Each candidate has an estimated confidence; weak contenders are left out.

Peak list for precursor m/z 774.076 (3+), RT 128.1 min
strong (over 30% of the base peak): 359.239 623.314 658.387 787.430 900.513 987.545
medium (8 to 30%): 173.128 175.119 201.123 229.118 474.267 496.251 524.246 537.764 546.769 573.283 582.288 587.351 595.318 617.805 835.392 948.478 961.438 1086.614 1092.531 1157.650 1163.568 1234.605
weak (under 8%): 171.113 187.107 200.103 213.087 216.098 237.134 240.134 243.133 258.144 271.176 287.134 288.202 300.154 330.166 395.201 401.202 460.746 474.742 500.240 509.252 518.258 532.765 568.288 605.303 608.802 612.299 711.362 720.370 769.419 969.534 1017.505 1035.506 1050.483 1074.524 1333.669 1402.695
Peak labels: 171.113: int(AV), 175.119: y1, 187.107: int(VS), 200.103: int(GAA), 201.123: a2, 213.087: int(PD), 216.098: int(SGA), 229.118: b2, 237.134: int(HV), 240.134: int(LSG-18), 243.133: int(IE), 258.144: int(LSG), 271.176: y2-17, 287.134: int(SGAA), 288.202: y2, 300.154: int(ALD), 330.166: int(SIE), 359.239: y3, 395.201: int(SAHV), 401.202: int(SIEA), 474.267: y4, 474.742: b9(2+), 496.251: a5, 509.252: b10-18(2+), 518.258: b10(2+), 524.246: b5, 537.764: b11-18(2+), 546.769: b11(2+), 573.283: b12-18(2+), 582.288: b12(2+), 587.351: y5, 595.318: a6, 605.303: b6-18, 608.802: b13-18(2+), 617.805: b13(2+), 623.314: b6, 658.387: y6, 720.370: b7, 769.419: y7-18, 787.430: y7, 835.392: b8, 900.513: y8, 948.478: b9, 969.534: y9-18, 987.545: y9, 1017.505: b10-18, 1035.506: b10, 1074.524: b11-18, 1086.614: y10, 1092.531: b11, 1157.650: y11, 1163.568: b12, 1234.605: b13, 1333.669: b14, 1402.695: b15-18
Candidate: DLSAHVPDLSGAAVSIEALDALR (firm, 99%)
Mods: none
Formula: C100H166N28O35
Theoretical neutral mass: 2319.2070 Da
Matched intensity: 94%
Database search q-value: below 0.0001
Observed mass: 2319.206 Da
Residues whose order the peaks leave open: D1-L2, S3-H5

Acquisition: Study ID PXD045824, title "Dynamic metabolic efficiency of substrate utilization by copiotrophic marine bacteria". Species in the dataset: Alteromonas macleodii and Ruegeria pomeroyi DSS-3. Recorded for this sample: strain: DSS-3; material: cells; medium: acetate. The digesting enzyme was trypsin. The instrument was Orbitrap Fusion.